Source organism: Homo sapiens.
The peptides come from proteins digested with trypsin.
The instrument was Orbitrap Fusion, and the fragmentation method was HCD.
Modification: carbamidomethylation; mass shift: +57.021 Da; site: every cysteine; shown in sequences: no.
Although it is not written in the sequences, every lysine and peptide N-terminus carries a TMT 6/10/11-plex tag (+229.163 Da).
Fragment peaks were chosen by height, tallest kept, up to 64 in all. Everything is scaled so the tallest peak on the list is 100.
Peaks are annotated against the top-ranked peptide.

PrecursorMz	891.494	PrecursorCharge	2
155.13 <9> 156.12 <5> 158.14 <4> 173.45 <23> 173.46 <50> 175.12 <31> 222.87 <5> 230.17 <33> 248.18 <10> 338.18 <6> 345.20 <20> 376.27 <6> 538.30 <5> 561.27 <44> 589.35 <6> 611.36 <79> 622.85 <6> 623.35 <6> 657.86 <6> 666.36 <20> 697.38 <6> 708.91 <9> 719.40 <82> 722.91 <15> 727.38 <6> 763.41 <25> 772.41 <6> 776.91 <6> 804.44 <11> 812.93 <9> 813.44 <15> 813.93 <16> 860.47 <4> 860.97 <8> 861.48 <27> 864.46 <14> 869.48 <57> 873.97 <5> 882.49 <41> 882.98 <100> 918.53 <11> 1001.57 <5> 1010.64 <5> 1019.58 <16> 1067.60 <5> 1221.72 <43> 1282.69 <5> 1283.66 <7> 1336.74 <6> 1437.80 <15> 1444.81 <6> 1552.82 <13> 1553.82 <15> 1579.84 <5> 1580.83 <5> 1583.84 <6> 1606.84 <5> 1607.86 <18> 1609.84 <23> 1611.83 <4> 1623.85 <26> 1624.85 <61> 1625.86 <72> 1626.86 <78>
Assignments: y1 = 175.12; y2 = 338.18; y4 = 538.30; y5 = 666.36; y6 = 763.41; y7 = 864.46; y8 = 1221.72; y8²⁺ = 611.36; y9 = 1336.74; y10 = 1437.80; y10²⁺ = 719.40; b1 = 345.20; b3 = 561.27; b4 = 918.53; b5 = 1019.58; b7²⁺ = 622.85; b9 = 1444.81; b9²⁺ = 722.91; b10 = 1607.86; b10²⁺ = 804.44; b5-H2O = 1001.57; b8-NH3²⁺ = 657.86; prec-H2O²⁺ = 882.49; prec-NH3²⁺ = 882.98; tag ion = 230.17; b7²⁺ M+1 = 623.35
Peptide candidates:
1. DTDKTPQSIYR (very high)
Formula: C72[13C]8H130N18[15N]2O25
Calculated monoisotopic mass: 1780.9725 Da
Intensity explained: 51%
Cleavages seen: 9 of 10
From protein: Cilia- and flagella-associated protein 107 (CFAP107, Q8N1D5)
Taxon: Homo sapiens
Residues the ladder does not order: S8-I9